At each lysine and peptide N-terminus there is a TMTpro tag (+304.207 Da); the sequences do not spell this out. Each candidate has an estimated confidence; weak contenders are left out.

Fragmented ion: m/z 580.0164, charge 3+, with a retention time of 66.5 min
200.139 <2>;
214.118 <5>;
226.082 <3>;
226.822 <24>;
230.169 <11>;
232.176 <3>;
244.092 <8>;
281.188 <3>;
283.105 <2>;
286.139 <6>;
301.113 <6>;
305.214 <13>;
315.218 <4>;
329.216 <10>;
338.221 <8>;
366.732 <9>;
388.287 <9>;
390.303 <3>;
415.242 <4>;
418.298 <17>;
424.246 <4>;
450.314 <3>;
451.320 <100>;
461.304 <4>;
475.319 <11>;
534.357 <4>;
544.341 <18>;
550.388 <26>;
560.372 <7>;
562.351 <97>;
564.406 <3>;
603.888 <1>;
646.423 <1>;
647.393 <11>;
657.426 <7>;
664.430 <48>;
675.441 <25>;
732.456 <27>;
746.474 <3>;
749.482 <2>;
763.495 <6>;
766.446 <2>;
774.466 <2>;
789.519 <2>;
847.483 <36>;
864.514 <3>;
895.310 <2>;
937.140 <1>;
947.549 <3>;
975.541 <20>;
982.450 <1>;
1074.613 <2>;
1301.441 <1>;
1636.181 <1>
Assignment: LGSLGDQVNVK (confidence 99%)
Mods: only the fixed ones; Formula: C64[13C]14H134N16[15N]4O23; Matched intensity: 77%; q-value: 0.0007; Stretches of unproven order: none
Fragment assignments:
451.320: y(1)
562.351: b(3)
664.430: y(3)
847.483: b(6)
732.456: b(5)
550.388: y(2)
675.441: b(4)
975.541: b(7)
544.341: b(3)-H2O
418.298: b(1)
305.214: intact tag
475.319: b(2)
244.092: int(DQ)
657.426: b(4)-H2O
763.495: y(4)
286.139: int(LGD)
301.113: int(GDQ)
214.118: int(VN)
534.357: a(3)
390.303: a(1)
947.549: a(7)
746.474: y(4)-NH3
1074.613: b(8)
646.423: y(3)-H2O

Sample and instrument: The proteins were cleaved with trypsin. The data come from Orbitrap Fusion Lumos.